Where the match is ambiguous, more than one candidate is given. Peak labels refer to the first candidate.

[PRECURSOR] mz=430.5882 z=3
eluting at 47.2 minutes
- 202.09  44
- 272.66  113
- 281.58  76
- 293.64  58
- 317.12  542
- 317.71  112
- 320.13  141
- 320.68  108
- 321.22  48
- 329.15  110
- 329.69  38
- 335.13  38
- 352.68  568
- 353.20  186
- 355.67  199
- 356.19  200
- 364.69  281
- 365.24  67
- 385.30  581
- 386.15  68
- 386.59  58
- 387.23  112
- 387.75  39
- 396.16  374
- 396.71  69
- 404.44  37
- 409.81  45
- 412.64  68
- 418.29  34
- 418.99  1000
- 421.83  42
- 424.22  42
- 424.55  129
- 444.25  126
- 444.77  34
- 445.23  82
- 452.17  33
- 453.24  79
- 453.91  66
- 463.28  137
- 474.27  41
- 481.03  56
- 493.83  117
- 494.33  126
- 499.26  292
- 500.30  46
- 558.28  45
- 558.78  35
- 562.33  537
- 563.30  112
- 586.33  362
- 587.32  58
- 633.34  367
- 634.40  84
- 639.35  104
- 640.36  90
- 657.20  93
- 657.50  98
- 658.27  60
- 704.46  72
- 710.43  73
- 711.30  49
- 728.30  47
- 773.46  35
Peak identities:
385.30 y3 +PIR
499.26 y4 +N
586.33 y5 +S
293.64 y5^2
657.50 y6 +A
329.15 y6^2
728.30 y7 +A
364.69 y7^2
463.28 b2 +(+304.21)-GT
562.33 b3 +V
633.34 b4 +A
704.46 b5 +A
352.68 b5^2
396.16 b6^2 +S
453.24 b7^2 +N
558.28 b9^2 +PI
639.35 y6-H2O
320.13 y6-H2O^2
710.43 y7-H2O
355.67 y7-H2O^2
773.46 b6-H2O
387.23 b6-H2O^2
444.25 b7-H2O^2
424.55 precursor-H2O^3
386.15 y3 iso1
500.30 y4 iso1
563.30 b3 iso1
587.32 y5 iso1
634.40 b4 iso1
Ranking:
#1 (+304.21)-GTVAASNPIR [99%]
Modified residues: a TMTpro tag on the N-terminus
Molecular formula: C49[13C]7H97N15[15N]2O17
Calculated monoisotopic mass: 1288.7424 Da
Bond coverage: 7 of 9
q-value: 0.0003
Protein match: Flagellar hook-length control protein FliK (KY5_7610, A0A291QM47)
Position in protein: 100-109
Neutral mass: 1288.743 Da

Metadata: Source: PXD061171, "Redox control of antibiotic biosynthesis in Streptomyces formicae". Sample: Streptomyces formicae. Conditions of this sample: material: whole-cell biomass; medium: SFM agar; time: 5 days growth. Proteins were digested with trypsin. Instrument: Orbitrap Eclipse, CID. Fragment masses are of low resolution, good to about 0.5 m/z.